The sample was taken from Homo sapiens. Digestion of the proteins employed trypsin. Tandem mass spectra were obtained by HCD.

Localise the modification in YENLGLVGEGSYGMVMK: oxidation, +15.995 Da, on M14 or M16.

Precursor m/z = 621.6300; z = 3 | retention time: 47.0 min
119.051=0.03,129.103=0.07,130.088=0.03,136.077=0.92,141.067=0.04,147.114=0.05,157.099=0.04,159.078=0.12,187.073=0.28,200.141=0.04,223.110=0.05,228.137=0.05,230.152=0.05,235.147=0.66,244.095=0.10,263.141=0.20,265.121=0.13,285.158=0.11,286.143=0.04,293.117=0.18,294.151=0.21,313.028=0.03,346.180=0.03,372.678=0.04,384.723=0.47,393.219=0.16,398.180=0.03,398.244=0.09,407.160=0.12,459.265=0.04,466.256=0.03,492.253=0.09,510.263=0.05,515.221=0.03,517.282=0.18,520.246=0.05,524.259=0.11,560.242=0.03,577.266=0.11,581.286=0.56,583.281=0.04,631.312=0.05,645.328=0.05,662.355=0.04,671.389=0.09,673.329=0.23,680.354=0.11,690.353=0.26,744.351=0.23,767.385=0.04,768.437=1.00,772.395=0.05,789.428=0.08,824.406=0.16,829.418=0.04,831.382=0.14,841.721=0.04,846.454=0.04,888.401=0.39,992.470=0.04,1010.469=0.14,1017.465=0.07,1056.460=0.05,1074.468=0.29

Supporting ion data: y2 at 294.151 and y3 at 393.219. Fit: M16, not M14. The modified site is M16, giving YENLGLVGEGSYGMVM(+15.99)K.

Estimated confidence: 99%
Matched peaks: [(147.114, "y1"), (294.151, "y2"), (393.219, "y3"), (524.259, "y4"), (581.286, "y5"), (744.351, "y6"), (372.678, "y6++"), (831.382, "y7"), (888.401, "y8"), (1074.468, "y10"), (293.117, "b2"), (407.160, "b3"), (520.246, "b4"), (577.266, "b5"), (690.353, "b6"), (789.428, "b7"), (846.454, "b8"), (129.103, "y1-H2O"), (130.088, "y1-NH3"), (230.152, "y2-CH4SO"), (517.282, "y5-CH4SO"), (680.354, "y6-CH4SO"), (767.385, "y7-CH4SO"), (824.406, "y8-CH4SO"), (1010.469, "y10-CH4SO"), (1056.460, "y10-H2O"), (560.242, "b5-NH3"), (673.329, "b6-NH3"), (772.395, "b7-NH3"), (829.418, "b8-NH3"), (265.121, "a2"), (492.253, "a4"), (662.355, "a6"), (157.099, "internal VG"), (159.078, "internal GE-CO"), (187.073, "internal GE"), (200.141, "internal NL-CO"), (228.137, "internal NL"), (244.095, "internal EN"), (285.158, "internal NLG"), (286.143, "internal VGE"), (398.244, "internal NLGL"), (136.077, "immonium Y")]